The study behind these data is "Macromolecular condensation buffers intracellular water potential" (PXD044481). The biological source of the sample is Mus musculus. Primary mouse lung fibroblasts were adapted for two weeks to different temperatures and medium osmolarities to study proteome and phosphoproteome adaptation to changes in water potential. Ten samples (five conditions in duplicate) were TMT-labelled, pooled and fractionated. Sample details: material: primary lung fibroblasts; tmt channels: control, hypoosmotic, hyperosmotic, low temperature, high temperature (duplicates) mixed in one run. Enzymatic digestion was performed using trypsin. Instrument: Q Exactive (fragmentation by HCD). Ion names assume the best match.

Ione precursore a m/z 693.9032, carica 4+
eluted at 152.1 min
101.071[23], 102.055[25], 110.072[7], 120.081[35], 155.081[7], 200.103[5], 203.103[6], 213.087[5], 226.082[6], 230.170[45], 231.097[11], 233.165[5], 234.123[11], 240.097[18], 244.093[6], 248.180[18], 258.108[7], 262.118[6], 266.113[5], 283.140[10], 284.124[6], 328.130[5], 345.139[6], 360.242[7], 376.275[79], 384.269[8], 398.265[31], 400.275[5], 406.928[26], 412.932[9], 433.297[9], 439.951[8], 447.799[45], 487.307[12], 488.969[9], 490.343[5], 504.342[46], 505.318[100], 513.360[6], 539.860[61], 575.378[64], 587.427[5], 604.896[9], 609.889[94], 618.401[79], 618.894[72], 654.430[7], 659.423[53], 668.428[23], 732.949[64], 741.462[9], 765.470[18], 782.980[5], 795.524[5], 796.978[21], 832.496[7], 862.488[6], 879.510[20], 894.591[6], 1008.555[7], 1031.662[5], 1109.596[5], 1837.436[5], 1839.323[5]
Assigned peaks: 376.28 is y1 +K[TMT6plex], 505.32 is y2 +E, 618.40 is y3 +L, 765.47 is y4 +F, 879.51 is y5 +N, 1008.56 is y6 +E, 1109.60 is y7 +T, 587.43 is b1 +[TMT6plex]-K[TMT6plex], 795.52 is b3 +AH, 398.27 is b3^2+, 894.59 is b4 +V, 447.80 is b4^2+, 504.34 is b5^2+ +L, 539.86 is b6^2+ +A, 360.24 is b6^3+, 575.38 is b7^2+ +A, 618.89 is b8^2+ +S, 412.93 is b8^3+, 668.43 is b9^2+ +V, 732.95 is b10^2+ +E, 488.97 is b10^3+, 796.98 is b11^2+ +Q, 832.50 is b12^2+ +A, 487.31 is y2-18, 862.49 is y5-17, 609.89 is b8-18^2+, 659.42 is b9-18^2+, 200.10 is int QA, 203.10 is int TE-28, 213.09 is int TE-18, 226.08 is int EN-18, 231.10 is int TE, 234.12 is int NF-28, 240.10 is int EQ-18, 244.09 is int EN, 258.11 is int EQ, 262.12 is int NF, 345.14 is int TEN, 101.07 is imm(Q), 102.06 is imm(E), 110.07 is imm(H), 120.08 is imm(F), 230.17 is tag ion
Peptide candidates:
- [TMT6plex]-K[TMT6plex]AHVLAASVEQATENFLEK[TMT6plex] | firm
Molecular formula: C116[13C]12H209N28[15N]3O36 | Theoretical neutral mass: 2771.5790 Da | Matched intensity: 87% | Backbone bonds with an ion: 17 of 18 | Protein match: Catenin alpha-1 (Ctnna1, P26231) | Organism: Mus musculus | Observed mass: 2771.584 Da | Residues whose order the peaks leave open: A2-H3